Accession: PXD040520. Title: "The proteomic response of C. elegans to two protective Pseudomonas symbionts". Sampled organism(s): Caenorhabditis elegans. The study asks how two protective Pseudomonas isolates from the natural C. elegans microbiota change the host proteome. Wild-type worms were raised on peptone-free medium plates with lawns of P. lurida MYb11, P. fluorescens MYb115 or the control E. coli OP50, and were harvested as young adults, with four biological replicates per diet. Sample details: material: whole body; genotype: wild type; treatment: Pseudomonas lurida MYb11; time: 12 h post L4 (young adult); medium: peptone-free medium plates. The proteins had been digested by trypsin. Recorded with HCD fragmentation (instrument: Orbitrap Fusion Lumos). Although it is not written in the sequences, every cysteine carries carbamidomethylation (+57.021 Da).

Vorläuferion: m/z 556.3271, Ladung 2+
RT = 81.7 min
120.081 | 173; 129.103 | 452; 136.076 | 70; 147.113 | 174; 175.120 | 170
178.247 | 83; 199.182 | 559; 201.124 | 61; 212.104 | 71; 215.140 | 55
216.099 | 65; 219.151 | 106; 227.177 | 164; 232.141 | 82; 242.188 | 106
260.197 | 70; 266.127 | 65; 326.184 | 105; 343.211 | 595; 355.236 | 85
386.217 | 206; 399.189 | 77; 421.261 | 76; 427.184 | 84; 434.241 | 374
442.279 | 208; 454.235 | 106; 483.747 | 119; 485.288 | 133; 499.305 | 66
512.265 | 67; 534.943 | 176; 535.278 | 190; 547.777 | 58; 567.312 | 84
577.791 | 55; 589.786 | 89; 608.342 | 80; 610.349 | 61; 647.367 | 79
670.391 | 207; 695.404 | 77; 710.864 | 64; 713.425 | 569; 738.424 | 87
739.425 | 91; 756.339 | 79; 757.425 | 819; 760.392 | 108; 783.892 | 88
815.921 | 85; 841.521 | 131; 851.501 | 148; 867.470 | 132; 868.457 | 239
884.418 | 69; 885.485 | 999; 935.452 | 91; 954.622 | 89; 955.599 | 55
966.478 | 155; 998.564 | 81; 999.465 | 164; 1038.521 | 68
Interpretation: IIQSDLVPAR (0.99)
Modifications: none
Formula: C49H86N14O15
Precursor mass error: -0.1 ppm
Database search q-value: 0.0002
Organism: Caenorhabditis elegans
Measured neutral mass: 1110.640 Da
Fragment assignments: 175.120 y1+ | 343.211 y3+ | 442.279 y4+ | 670.391 y6+ | 757.425 y7+ | 885.485 y8+ | 998.564 y9+ | 227.177 b2+ | 355.236 b3+ | 326.184 y3-NH3+ | 867.470 y8-H2O+ | 868.457 y8-NH3+ | 434.241 y8-H2O++ | 199.182 a2+ | 216.099 int(QS)
Likely co-fragmented peptide: GVIKPDQLIK/2 at m/z 555.85, with 147.113 y1+ | 260.197 y2+ | 713.425 y6+ | 738.424 b7+ | 841.521 y7+ | 851.501 b8+